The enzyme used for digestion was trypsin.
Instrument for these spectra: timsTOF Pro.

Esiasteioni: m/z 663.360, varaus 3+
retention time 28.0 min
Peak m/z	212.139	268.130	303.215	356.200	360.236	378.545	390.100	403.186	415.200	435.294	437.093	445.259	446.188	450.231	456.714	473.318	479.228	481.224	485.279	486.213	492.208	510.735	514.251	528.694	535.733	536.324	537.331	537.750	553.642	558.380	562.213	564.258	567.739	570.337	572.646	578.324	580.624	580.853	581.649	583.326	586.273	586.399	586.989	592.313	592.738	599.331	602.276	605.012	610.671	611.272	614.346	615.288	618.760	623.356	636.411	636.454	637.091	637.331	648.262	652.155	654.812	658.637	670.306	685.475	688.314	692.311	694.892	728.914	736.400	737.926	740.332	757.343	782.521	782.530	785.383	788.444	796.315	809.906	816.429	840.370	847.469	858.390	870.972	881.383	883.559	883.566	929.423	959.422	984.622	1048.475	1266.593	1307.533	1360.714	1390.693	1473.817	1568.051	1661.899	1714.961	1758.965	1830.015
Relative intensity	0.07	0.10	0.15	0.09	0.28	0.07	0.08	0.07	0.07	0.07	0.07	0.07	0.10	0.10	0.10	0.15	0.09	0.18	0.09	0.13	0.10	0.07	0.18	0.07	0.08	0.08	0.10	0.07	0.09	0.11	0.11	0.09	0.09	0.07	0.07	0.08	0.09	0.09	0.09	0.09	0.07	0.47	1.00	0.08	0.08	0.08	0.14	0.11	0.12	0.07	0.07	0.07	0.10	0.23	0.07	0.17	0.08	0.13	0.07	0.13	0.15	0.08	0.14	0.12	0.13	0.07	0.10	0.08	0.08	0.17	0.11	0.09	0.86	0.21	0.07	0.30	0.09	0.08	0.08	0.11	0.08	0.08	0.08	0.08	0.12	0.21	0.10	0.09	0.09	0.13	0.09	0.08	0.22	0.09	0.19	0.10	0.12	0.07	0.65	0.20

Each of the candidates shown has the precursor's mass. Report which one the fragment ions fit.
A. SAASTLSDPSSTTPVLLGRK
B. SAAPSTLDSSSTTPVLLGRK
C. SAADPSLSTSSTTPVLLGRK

Select B (SAAPSTLDSSSTTPVLLGRK). b and y ions with a match: 11 for A, 14 for B and 11 for C.

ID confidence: 99%
Fragment ions:
- 303.215: y2
- 360.236: y3
- 473.318: y4
- 586.399: y5
- 685.475: y6
- 782.521: y7
- 883.566: y8
- 984.622: y9
- 536.324: y10++
- 623.356: y12++
- 1473.817: y14
- 1661.899: y16
- 1758.965: y17
- 586.989: y17+++
- 1830.015: y18
- 610.671: y18+++
- 614.346: y12-H2O++
- 728.914: y14-NH3++
- 870.972: y17-H2O++
- 514.251: int(PSTLD)